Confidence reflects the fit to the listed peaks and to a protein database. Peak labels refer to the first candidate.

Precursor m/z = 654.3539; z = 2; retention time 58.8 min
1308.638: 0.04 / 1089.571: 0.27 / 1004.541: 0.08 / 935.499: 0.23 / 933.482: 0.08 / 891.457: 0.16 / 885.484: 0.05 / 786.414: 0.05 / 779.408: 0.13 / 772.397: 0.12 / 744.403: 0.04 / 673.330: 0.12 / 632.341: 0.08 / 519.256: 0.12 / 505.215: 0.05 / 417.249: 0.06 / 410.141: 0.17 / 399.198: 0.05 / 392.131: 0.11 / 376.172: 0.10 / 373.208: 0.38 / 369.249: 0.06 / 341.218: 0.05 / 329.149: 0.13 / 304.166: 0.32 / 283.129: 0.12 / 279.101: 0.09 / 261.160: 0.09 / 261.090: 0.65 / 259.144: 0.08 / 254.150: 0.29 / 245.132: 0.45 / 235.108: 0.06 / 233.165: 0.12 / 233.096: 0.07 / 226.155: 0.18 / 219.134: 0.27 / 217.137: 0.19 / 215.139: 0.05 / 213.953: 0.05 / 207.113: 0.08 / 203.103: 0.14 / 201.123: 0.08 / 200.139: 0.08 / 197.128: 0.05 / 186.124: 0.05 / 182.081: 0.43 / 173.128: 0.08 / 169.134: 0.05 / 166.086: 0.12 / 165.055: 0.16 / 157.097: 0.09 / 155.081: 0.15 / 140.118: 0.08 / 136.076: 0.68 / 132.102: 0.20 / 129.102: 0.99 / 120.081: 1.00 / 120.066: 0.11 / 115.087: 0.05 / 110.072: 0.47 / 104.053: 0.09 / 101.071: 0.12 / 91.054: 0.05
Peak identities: 120.066 (y(1) +T), 219.134 (y(2) +V), 373.208 (y(4) +PG), 891.457 (y(9)), 1004.541 (y(10) +I), 157.097 (b(2) +GV), 304.166 (b(3) +F), 417.249 (b(4) +I), 935.499 (b(9)), 1089.571 (b(11) +PG), 201.123 (y(2)-H2O), 129.102 (a(2)), 254.150 (PGV internal), 120.081 (F immonium)
Proposed sequence: GVFIGKGFEPGVT
Assignment confidence: 99%
Monoisotopic mass: 1306.6921 Da; Mass error: +0.8 ppm; Bond coverage: 6 of 12; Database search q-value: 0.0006; Source protein: Periostin (POSTN, Q15063); Protein positions: 570-582; Organism: Homo sapiens; Observed mass: 1306.693 Da; Order not fixed by the main ion series: G1-V2, G5-E9, P10-G11

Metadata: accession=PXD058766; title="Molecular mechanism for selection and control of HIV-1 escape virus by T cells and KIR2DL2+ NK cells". Species in the dataset: Homo sapiens and Human immunodeficiency virus 1. Sample details: strain: CD4.221-C*12:02; material: B lymphoblastoid cells; treatment: HIV-1 NL4-3 PolV472A infection; genotype: virus Pol V472A mutant; time: 3 days post infection; extract: HLA class I peptides (W6/32 immunoprecipitation); fraction: even fraction pool. No digest: the peptides were measured without adding a protease. The mass spectrometer used for acquisition was Q Exactive HF.